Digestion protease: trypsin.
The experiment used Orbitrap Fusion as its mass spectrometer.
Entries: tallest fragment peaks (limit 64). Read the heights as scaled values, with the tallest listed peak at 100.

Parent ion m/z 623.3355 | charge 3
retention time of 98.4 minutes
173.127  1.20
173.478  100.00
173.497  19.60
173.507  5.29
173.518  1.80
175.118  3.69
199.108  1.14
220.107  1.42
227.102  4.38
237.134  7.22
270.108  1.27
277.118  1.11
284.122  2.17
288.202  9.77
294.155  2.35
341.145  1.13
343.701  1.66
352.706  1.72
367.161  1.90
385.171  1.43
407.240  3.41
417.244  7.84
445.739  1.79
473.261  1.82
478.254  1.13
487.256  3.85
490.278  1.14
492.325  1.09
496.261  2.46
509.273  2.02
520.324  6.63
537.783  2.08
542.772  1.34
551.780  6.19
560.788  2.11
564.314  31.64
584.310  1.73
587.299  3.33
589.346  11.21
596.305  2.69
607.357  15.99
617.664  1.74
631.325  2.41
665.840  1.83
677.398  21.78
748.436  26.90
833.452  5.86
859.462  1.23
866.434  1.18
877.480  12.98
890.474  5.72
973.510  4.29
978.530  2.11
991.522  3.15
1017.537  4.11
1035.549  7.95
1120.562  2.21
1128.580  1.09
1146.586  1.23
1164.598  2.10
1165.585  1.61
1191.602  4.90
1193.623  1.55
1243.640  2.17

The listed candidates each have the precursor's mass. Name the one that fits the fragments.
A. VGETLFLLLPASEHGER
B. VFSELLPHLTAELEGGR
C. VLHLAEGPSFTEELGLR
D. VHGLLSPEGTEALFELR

D, sequence VHGLLSPEGTEALFELR.

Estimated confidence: secure, 99%
Matched peaks: y1 at 175.118, internal PE-CO at 199.108, internal PE at 227.102, b2 at 237.134, internal FE at 277.118, internal PEG at 284.122, y2 at 288.202, b3 at 294.155, b7-H2O 2+ at 343.701, b7 2+ at 352.706, internal PEGT at 385.171, b4 at 407.240, y3 at 417.244, b9 2+ at 445.739, b10-H2O 2+ at 487.256, b10 2+ at 496.261, y9-H2O 2+ at 509.273, b5 at 520.324, b11-H2O 2+ at 551.780, b11 2+ at 560.788, y4 at 564.314, b12-H2O 2+ at 587.299, b6-H2O at 589.346, b12 2+ at 596.305, b6 at 607.357, p-NH3 3+ at 617.664, y11 2+ at 631.325, y12-H2O 2+ at 665.840, y5 at 677.398, y6 at 748.436, b8 at 833.452, y7-H2O at 859.462, y7 at 877.480, b9 at 890.474, b10-H2O at 973.510, y8 at 978.530, b10 at 991.522, y9-H2O at 1017.537, y9 at 1035.549, b11 at 1120.562, y10-H2O at 1146.586, y10 at 1164.598, b12 at 1191.602, y11-H2O at 1243.640